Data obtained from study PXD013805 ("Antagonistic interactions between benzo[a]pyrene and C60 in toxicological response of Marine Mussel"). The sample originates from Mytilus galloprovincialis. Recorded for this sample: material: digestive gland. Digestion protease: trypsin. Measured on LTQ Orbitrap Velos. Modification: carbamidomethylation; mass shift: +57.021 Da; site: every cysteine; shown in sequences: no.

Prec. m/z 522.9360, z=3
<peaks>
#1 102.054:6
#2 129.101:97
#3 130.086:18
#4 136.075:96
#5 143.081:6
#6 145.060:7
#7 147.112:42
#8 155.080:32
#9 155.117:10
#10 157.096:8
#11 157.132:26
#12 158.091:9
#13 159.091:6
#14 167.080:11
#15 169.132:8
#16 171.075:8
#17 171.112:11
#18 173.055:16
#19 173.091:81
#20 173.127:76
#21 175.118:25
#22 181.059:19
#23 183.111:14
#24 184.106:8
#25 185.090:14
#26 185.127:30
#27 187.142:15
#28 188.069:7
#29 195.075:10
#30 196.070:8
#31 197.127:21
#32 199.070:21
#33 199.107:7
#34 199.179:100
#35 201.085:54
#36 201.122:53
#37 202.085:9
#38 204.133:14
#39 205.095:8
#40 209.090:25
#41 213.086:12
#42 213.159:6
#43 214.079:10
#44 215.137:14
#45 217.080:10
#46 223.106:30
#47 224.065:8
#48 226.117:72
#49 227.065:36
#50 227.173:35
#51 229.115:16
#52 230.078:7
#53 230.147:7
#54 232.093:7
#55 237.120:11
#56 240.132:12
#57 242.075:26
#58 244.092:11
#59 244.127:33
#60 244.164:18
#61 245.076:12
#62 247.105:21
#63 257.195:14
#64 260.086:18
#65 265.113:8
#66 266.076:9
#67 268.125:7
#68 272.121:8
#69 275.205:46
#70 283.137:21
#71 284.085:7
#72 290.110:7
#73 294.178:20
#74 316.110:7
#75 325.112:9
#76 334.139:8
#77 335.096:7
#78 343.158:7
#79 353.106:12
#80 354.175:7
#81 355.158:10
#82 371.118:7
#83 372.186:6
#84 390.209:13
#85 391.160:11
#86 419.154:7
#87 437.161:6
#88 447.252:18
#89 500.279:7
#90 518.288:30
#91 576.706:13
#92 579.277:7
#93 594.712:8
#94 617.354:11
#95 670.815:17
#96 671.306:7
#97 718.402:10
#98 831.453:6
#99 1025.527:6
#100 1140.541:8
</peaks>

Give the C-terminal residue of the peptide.
Lysine [K].

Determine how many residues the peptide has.
It contains 15 residues.

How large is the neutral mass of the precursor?
1565.786 Da. Working: subtract the proton mass 1.00728 from the m/z, then multiply by 3.

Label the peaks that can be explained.
147.112 y1, 275.205 y2, 447.252 y4, 518.288 y5, 617.354 y6, 718.402 y7, 1140.541 y11, 670.815 y13^2, 227.173 b2, 129.101 y1-H2O, 130.086 y1-NH3, 257.195 y2-H2O, 500.279 y5-H2O, 199.179 a2, 242.075 DGS-H2O internal, 244.092 AGD internal, 260.086 DGS internal, 316.110 AED internal, 343.158 VAGD internal, 372.186 AGDK internal, 102.054 imm. E, 136.075 imm. Y

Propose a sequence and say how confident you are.
ILAEDGSYTVAGDKK
How sure: near certain, 99%

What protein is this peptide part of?
Integrin alpha 9 (MGAL_10B013679, A0A8B6HJY6), residues 542 to 556.

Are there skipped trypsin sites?
1 in total, after K14.

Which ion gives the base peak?
The signal at m/z 199.179 corresponds to a2, namely the first 2 residues (IL), charge 1+, minus CO.

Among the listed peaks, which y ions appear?
y1, y2, y4, y5, y6, y7, y11 and y13.